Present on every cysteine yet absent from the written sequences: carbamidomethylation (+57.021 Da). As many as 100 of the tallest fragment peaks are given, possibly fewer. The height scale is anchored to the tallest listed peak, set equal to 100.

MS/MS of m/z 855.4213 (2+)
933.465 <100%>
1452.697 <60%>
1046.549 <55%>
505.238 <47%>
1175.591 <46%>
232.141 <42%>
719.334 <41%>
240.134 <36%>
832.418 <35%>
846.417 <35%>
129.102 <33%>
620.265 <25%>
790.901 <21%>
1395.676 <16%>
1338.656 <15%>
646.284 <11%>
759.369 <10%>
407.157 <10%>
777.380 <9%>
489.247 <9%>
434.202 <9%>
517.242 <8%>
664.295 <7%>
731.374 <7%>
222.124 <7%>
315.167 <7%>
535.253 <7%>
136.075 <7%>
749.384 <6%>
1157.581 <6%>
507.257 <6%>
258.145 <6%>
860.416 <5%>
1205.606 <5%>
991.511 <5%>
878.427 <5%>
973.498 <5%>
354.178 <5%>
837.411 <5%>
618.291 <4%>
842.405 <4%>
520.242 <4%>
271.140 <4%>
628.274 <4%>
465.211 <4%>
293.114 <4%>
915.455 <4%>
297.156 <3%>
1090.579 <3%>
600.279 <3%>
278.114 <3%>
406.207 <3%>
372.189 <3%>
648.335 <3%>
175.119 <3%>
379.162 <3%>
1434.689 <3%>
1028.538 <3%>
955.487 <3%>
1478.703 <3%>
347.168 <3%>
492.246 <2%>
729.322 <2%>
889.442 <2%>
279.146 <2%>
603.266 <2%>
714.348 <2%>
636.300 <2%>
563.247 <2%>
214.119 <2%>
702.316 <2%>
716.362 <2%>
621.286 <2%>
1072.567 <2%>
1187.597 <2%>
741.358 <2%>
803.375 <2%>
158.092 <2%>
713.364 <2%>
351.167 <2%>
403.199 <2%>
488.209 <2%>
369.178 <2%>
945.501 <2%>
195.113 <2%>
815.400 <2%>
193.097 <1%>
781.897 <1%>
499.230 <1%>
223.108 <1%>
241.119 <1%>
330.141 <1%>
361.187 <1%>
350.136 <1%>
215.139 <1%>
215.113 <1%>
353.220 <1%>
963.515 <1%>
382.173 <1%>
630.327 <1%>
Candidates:
1. EKGGYEITIVDASDGR - 99%
PTMs: none
Formula: C72H116N20O28
Calculated monoisotopic mass: 1708.8268 Da
Intensity explained: 84%
Bond coverage: 15 of 15
Neutral mass: 1708.828 Da
Order not shown by the fragments: none
Fragment ions: 933.47 y9+ | 1452.70 y14+ | 1046.55 y10+ | 505.24 y5+ | 1175.59 y11+ | 232.14 y2+ | 719.33 y7+ | 240.13 b2-H2O+ | 832.42 y8+ | 846.42 precursor-H2O++ | 620.27 y6+ | 790.90 y15++ | 1395.68 y13+ | 1338.66 y12+ | 646.28 b6-H2O+ | 759.37 b7-H2O+ | 407.16 int GGYE | 777.38 b7+ | 434.20 y4+ | 517.24 b5-H2O+ | 664.30 b6+ | 315.17 b3+ | 535.25 b5+ | 136.08 imm. Y | 749.38 a7+ | 1157.58 y11-H2O+ | 507.26 a5+ | 258.15 b2+ | 860.42 b8-H2O+ | 1205.61 b11+ | 991.51 b9+ | 878.43 b8+ | 973.50 b9-H2O+ | 354.18 b4-H2O+ | 293.11 int YE | 915.46 y9-H2O+ | 297.16 b3-H2O+ | 1090.58 b10+ | 278.11 int GGY | 406.21 int KGGY | 372.19 b4+ | 175.12 y1+ | 1434.69 y14-H2O+ | 1028.54 y10-H2O+ | 1478.70 b14+ | 347.17 y3+ | 636.30 a6+ | 1072.57 b10-H2O+ | 1187.60 b11-H2O+ | 158.09 y1-NH3+ | 488.21 y5-NH3+ | 781.90 y15-H2O++ | 241.12 b2-NH3+ | 330.14 y3-NH3+ | 350.14 int GYE | 215.14 int IT | 215.11 y2-NH3+ | 963.52 a9+

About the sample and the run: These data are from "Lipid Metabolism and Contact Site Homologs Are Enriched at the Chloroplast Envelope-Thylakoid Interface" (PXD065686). The biological material was derived from Lathyrus oleraceus. Proteins were proteolysed with trypsin. The peptides were measured on Orbitrap Eclipse.